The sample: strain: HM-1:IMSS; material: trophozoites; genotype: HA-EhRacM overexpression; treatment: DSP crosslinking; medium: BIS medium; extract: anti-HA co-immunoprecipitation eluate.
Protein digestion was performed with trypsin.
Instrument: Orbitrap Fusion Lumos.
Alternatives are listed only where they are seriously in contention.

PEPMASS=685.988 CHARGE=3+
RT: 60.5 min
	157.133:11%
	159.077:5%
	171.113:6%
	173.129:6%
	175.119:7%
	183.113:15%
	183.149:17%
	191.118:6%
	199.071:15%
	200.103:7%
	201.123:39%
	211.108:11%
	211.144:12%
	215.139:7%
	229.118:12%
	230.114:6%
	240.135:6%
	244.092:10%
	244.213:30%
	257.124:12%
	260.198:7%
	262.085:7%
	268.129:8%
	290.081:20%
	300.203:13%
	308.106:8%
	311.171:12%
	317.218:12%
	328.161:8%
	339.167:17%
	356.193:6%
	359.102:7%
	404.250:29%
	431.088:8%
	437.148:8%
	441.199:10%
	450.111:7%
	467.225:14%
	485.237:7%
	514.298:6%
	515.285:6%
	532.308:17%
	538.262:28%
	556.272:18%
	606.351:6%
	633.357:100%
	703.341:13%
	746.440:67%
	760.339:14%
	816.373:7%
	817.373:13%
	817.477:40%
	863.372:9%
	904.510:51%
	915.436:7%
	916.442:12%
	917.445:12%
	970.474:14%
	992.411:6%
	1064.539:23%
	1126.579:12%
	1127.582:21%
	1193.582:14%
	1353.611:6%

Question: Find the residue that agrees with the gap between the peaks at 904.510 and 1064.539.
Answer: The peaks are 160.029 apart, matching cysteine (C) with carbamidomethylation with residue mass 160.031.

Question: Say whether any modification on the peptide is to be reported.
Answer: Yes, the peptide is modified: carbamidomethylation on C8 and carbamidomethylation on C10.

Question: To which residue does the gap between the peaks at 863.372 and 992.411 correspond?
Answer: A gap of 129.039 fits glutamate (E), residue mass 129.043.

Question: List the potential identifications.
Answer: EVGAQAFC(+57.02)EC(+57.02)SAITQSGLK (confidence 99%)

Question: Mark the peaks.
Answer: 260.198 = y2, 317.218 = y3, 404.250 = y4, 532.308 = y5, 633.357 = y6, 746.440 = y7, 817.477 = y8, 904.510 = y9, 1064.539 = y10, 1193.582 = y11, 1353.611 = y12, 229.118 = b2, 485.237 = b5, 556.272 = b6, 703.341 = b7, 863.372 = b8, 992.411 = b9, 514.298 = y5-H2O, 515.285 = y5-NH3, 211.108 = b2-H2O, 268.129 = b3-H2O, 339.167 = b4-H2O, 467.225 = b5-H2O, 538.262 = b6-H2O, 201.123 = a2, 159.077 = internal-SA, 171.113 = internal-GL, 200.103 = internal-AQ, 215.139 = internal-IT, 230.114 = internal-TQ, 257.124 = internal-GAQ, 262.085 = internal-C(+57.02)E-CO, 290.081 = internal-C(+57.02)E, 308.106 = internal-FC(+57.02), 328.161 = internal-GAQA, 356.193 = internal-VGAQ, 437.148 = internal-FC(+57.02)E, 450.111 = internal-C(+57.02)EC(+57.02)